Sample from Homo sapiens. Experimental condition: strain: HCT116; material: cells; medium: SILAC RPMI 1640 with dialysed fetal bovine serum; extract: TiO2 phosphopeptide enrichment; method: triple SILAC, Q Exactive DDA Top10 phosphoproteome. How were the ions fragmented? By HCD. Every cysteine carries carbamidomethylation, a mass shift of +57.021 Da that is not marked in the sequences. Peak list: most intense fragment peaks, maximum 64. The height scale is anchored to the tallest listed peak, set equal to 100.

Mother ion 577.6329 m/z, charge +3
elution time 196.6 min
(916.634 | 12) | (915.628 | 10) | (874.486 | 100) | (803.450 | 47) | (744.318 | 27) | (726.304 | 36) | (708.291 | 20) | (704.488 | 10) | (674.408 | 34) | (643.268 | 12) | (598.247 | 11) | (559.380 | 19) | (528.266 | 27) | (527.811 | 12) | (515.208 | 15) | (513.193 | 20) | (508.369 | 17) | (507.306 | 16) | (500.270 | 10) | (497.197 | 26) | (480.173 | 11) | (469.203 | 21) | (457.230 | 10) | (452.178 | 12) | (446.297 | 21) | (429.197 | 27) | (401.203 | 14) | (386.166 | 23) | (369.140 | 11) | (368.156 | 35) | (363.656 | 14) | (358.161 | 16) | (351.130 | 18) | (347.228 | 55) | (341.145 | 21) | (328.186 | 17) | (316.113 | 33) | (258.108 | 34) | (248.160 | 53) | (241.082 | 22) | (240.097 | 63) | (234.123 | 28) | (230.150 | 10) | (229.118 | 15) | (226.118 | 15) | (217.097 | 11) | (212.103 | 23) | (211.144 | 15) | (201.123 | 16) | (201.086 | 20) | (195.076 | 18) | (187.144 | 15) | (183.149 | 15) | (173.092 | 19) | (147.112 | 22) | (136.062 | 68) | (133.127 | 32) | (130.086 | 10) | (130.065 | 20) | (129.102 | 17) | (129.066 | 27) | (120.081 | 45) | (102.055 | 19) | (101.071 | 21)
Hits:
#1 EQQEQTIAEDLVVTK | 0.99
Mods: none
Calculated monoisotopic mass: 1729.8734 Da
Mass error: +2.0 ppm
Intensity explained: 60%
Bonds covered: 13 of 14
Protein's organism: Homo sapiens
Marked peaks:
- immonium Q, 101.071
- a1, 102.055
- y1-H2O, 129.102
- y1-NH3, 130.086
- y1, 147.112
- int. AE-CO, 173.092
- int. AE, 201.086
- int. VT, 201.123
- int. DL, 229.118
- y2-H2O, 230.150
- b2-H2O, 240.097
- b2-NH3, 241.082
- y2, 248.160
- b2, 258.108
- int. AED, 316.113
- int. DLV, 328.186
- y3, 347.228
- int. EDL, 358.161
- b3-H2O, 368.156
- b3-NH3, 369.140
- b3, 386.166
- int. IAED, 429.197
- y4, 446.297
- int. EDLV, 457.230
- b4-H2O, 497.197
- b4, 515.208
- y5, 559.380
- b5, 643.268
- y6, 674.408
- b6-H2O, 726.304
- b6, 744.318
- y7, 803.450
- y8, 874.486